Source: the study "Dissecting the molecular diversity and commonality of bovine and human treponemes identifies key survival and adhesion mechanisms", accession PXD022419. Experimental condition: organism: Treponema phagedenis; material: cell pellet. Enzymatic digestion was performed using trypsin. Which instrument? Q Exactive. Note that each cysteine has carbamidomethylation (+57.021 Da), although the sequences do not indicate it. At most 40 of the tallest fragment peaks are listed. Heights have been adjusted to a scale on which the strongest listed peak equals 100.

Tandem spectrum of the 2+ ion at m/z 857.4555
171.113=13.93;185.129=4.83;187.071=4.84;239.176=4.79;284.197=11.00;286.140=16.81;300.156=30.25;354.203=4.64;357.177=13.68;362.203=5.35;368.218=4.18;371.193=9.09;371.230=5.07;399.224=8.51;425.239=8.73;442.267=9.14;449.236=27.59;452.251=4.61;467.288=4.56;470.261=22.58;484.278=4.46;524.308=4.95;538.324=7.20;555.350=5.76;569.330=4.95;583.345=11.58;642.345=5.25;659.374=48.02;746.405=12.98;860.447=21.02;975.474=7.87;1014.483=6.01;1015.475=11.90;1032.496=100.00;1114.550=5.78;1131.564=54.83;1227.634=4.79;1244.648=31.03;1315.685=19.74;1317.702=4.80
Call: LGEVALVGDNSPISNTK (confident, 99%)
Precursor mass error: +1.1 ppm
Bonds covered: 12 of 16
From protein: Aminopeptidase (FUT82_05880, A0A0B7GV72)
Protein positions: 312-328
Measured neutral mass: 1712.896 Da
Residues the ladder does not order: L1-G2, P12-I13, N15-K17
What each peak is: 171.113 (b2+), 185.129 (internal AL), 187.071 (internal GE), 284.197 (internal VAL), 286.140 (internal GEV), 300.156 (b3+), 357.177 (internal GEVA), 362.203 (y3+), 371.230 (a4+), 399.224 (b4+), 442.267 (a5+), 449.236 (y4+), 452.251 (b5-H2O+), 470.261 (b5+), 555.350 (a6+), 583.345 (b6+), 642.345 (y6-NH3+), 659.374 (y6+), 746.405 (y7+), 860.447 (y8+), 975.474 (y9+), 1014.483 (y10-H2O+), 1015.475 (y10-NH3+), 1032.496 (y10+), 1131.564 (y11+), 1244.648 (y12+), 1315.685 (y13+)